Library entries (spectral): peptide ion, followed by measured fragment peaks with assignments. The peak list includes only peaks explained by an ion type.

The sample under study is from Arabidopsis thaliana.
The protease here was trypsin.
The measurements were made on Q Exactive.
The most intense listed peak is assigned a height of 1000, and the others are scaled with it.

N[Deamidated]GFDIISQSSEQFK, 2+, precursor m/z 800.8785
ion 147.113: 24 [y1]
ion 173.056: 20 [b2]
ion 201.123: 35 [internal IS]
ion 216.098: 16 [internal SQ]
ion 229.118: 20 [internal DI]
ion 263.103: 69 [internal FD]
ion 292.129: 35 [a3]
ion 294.181: 72 [y2]
ion 302.113: 33 [b3-H2O]
ion 320.124: 102 [b3]
ion 345.140: 17 [internal SEQ]
ion 376.186: 32 [internal FDI]
ion 404.229: 24 [y3-H2O]
ion 405.214: 53 [y3-NH3]
ion 407.158: 38 [a4]
ion 417.141: 217 [b4-H2O]
ion 422.241: 57 [y3]
ion 432.174: 16 [internal QSSE]
ion 435.152: 478 [b4]
ion 520.240: 206 [a5]
ion 530.225: 84 [b5-H2O]
ion 548.235: 355 [b5]
ion 551.282: 51 [y4]
ion 633.326: 84 [a6]
ion 638.313: 94 [y5]
ion 643.305: 19 [b6-H2O]
ion 661.321: 57 [b6]
ion 725.349: 240 [y6]
ion 836.379: 57 [y7-NH3]
ion 853.406: 109 [y7]
ion 922.423: 57 [y8-H2O]
ion 940.437: 1000 [y8]
ion 1053.521: 915 [y9]
ion 1166.603: 179 [y10]
ion 1264.608: 26 [y11-NH3]
ion 1281.641: 171 [y11]
ID confidence: 99%

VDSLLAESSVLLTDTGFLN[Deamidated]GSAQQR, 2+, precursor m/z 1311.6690
ion 175.119: 47 [y1]
ion 284.124: 37 [b3-H2O]
ion 298.140: 51 [internal DSL-H2O]
ion 302.134: 62 [b3]
ion 303.178: 48 [y2]
ion 316.150: 50 [internal DSL]
ion 397.208: 55 [b4-H2O]
ion 415.218: 46 [b4]
ion 429.236: 107 [internal DSLL]
ion 431.236: 72 [y3]
ion 502.273: 79 [y4]
ion 510.294: 39 [b5-H2O]
ion 528.302: 104 [b5]
ion 571.349: 29 [a6]
ion 589.307: 42 [y5]
ion 599.340: 97 [b6]
ion 646.326: 526 [y6]
ion 700.385: 39 [a7]
ion 710.375: 36 [b7-H2O]
ion 728.382: 115 [b7]
ion 761.354: 232 [y7]
ion 797.407: 50 [b8-H2O]
ion 815.413: 58 [b8]
ion 874.442: 205 [y8]
ion 884.440: 146 [b9-H2O]
ion 902.441: 58 [b9]
ion 983.498: 275 [b10-H2O]
ion 1001.516: 69 [b10]
ion 1021.500: 71 [y9]
ion 1078.531: 312 [y10]
ion 1096.585: 100 [b11-H2O]
ion 1114.594: 101 [b11]
ion 1179.581: 387 [y11]
ion 1209.668: 30 [b12-H2O]
ion 1227.683: 36 [b12]
ion 1294.602: 447 [y12]
ion 1377.645: 98 [y13-H2O]
ion 1395.653: 1000 [y13]
ion 1490.710: 78 [y14-H2O]
ion 1508.734: 769 [y14]
ion 1603.812: 79 [y15-H2O]
ion 1621.814: 857 [y15]
ion 1720.895: 190 [y16]
ion 1807.922: 275 [y17]
ion 1894.949: 383 [y18]
ion 2023.981: 258 [y19]
ion 2095.025: 250 [y20]
ID confidence: 99%

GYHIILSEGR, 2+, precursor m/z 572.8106
ion 158.093: 24 [y1-NH3]
ion 173.127: 27 [internal LS-CO]
ion 175.119: 71 [y1]
ion 193.097: 43 [a2]
ion 199.180: 26 [internal II-CO]
ion 201.124: 39 [internal LS]
ion 223.155: 125 [internal HI-CO]
ion 227.176: 38 [internal II]
ion 232.139: 242 [y2]
ion 251.150: 125 [internal HI]
ion 340.140: 236 [b3-H2O]
ion 358.150: 628 [b3]
ion 361.184: 25 [y3]
ion 364.233: 25 [internal HII]
ion 443.241: 67 [a4]
ion 448.216: 140 [y4]
ion 462.766: 488 [y8++]
ion 471.235: 188 [b4]
ion 544.276: 29 [y5-NH3]
ion 561.298: 338 [y5]
ion 584.317: 64 [b5]
ion 674.382: 1000 [y6]
ion 697.408: 37 [b6]
ion 787.466: 709 [y7]
ion 924.525: 65 [y8]
ID confidence: 99%

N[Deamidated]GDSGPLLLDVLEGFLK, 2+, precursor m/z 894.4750
ion 147.113: 76 [y1]
ion 173.056: 64 [b2]
ion 183.149: 102 [internal PL-CO]
ion 211.144: 79 [internal PL]
ion 260.087: 56 [a3]
ion 260.196: 60 [y2]
ion 288.084: 97 [b3]
ion 324.231: 76 [internal PLL]
ion 355.199: 78 [internal SGPL]
ion 464.285: 162 [y4]
ion 593.328: 130 [y5]
ion 642.274: 97 [b7]
ion 678.909: 314 [y12++]
ion 706.415: 145 [y6]
ion 737.337: 89 [b8-H2O]
ion 755.370: 141 [b8]
ion 805.486: 138 [y7]
ion 920.506: 527 [y8]
ion 1033.592: 1000 [y9]
ion 1146.677: 546 [y10]
ion 1356.829: 429 [y12]
ion 1413.809: 198 [y13]
ID confidence: 98%